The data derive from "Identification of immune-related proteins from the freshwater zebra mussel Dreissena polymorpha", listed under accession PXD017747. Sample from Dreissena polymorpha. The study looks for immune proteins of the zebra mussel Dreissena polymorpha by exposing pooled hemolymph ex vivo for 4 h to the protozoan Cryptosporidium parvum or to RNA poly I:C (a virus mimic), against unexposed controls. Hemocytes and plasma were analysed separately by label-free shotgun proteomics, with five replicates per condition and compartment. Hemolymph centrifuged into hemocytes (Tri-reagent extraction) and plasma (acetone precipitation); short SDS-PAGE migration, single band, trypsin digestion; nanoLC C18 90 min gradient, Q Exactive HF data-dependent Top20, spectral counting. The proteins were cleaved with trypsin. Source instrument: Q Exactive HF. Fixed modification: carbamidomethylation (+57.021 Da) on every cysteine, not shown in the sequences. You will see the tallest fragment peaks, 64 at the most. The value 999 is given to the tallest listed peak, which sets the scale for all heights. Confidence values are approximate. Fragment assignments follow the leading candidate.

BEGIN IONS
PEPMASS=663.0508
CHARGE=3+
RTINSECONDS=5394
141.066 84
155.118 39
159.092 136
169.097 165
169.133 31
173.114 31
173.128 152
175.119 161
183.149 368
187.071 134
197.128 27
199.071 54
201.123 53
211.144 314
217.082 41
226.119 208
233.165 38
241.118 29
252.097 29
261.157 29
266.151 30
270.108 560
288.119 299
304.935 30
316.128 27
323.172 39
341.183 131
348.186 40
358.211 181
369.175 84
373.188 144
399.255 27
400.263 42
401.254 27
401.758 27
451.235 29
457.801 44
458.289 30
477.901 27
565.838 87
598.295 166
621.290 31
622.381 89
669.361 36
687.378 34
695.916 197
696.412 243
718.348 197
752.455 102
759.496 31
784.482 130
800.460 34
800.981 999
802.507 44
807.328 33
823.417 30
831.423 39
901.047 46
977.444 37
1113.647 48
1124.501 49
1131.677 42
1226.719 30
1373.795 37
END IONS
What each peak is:
175.119 y1 +R
401.254 y6 2+
457.801 y7 2+ +I
565.838 y9 2+ +SE
622.381 y10 2+ +L
695.916 y11 2+ +F
752.455 y12 2+ +I
800.981 y13 2+ +P
901.047 y15 2+ +TV
187.071 b2 +AD
288.119 b3 +T
784.482 y6-NH3
1113.647 y9-NH3
1226.719 y10-NH3
1373.795 y11-NH3
270.108 b3-H2O
369.175 b4-H2O
169.133 internal VP-CO
173.128 internal TV-CO
183.149 internal PI-CO
197.128 internal VP
199.071 internal DT-H2O
201.123 internal TV
211.144 internal PI
217.082 internal DT
358.211 internal PIF
401.758 y6 2+ 13C
696.412 y11 2+ 13C
First choice: ADTVPIFLSEIPLLFRR
Confidence: 0.99
Other contenders: none in contention
Elemental formula: C94H151N23O24
Monoisotopic mass: 1986.1302 Da
Matched intensity: 68%
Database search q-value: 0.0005
Source protein: Acetyl-CoA hydrolase (DPMN_118906, A0A9D4JRH9)
Position in protein: 128-144
Taxon: Dreissena polymorpha
Residues whose order the peaks leave open: A1-D2, S9-E10, P12-R16